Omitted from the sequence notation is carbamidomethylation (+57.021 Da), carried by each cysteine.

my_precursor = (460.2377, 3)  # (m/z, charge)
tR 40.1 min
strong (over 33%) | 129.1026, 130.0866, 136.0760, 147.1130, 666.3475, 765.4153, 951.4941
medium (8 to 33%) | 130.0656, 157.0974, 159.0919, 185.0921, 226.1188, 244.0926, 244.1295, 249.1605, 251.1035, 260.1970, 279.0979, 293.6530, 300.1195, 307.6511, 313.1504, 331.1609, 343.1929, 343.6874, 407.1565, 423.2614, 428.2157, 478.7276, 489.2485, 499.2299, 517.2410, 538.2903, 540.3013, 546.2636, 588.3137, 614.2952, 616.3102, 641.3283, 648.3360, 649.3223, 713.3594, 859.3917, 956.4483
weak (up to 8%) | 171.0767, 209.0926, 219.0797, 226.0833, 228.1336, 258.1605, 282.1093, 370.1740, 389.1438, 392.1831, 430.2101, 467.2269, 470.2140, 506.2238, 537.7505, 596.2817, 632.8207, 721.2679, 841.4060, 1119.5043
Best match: PSDKWVQDYIK
Conf.: 0.99
Calculated mass: 1377.6929 Da | Precursor error: -1.2 ppm | From protein: C-C motif chemokine 14 (CCL14, Q16627)
Marked peaks: [(147.11, "y1"), (260.20, "y2"), (423.26, "y3"), (538.29, "y4"), (666.35, "y5"), (765.42, "y6"), (951.49, "y7"), (540.30, "y8^2+"), (641.33, "y10^2+"), (185.09, "b2"), (300.12, "b3"), (428.22, "b4"), (614.30, "b5"), (307.65, "b5^2+"), (713.36, "b6"), (956.45, "b8"), (478.73, "b8^2+"), (1119.50, "b9"), (129.10, "y1-H2O"), (130.09, "y1-NH3"), (648.34, "y5-H2O"), (649.32, "y5-NH3"), (632.82, "y10-NH3^2+"), (282.11, "b3-H2O"), (596.28, "b5-H2O"), (470.21, "b8-NH3^2+"), (157.10, "a2"), (228.13, "internal VQ"), (244.09, "internal QD"), (244.13, "internal DK"), (251.10, "internal DY-CO"), (279.10, "internal DY"), (313.15, "internal SDK-H2O"), (331.16, "internal SDK"), (392.18, "internal DYI"), (407.16, "internal QDY"), (430.21, "internal DKW"), (506.22, "internal VQDY"), (517.24, "internal SDKW"), (136.08, "imm. Y"), (159.09, "imm. W")]

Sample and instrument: Species sampled: Homo sapiens. Fragmentation | HCD.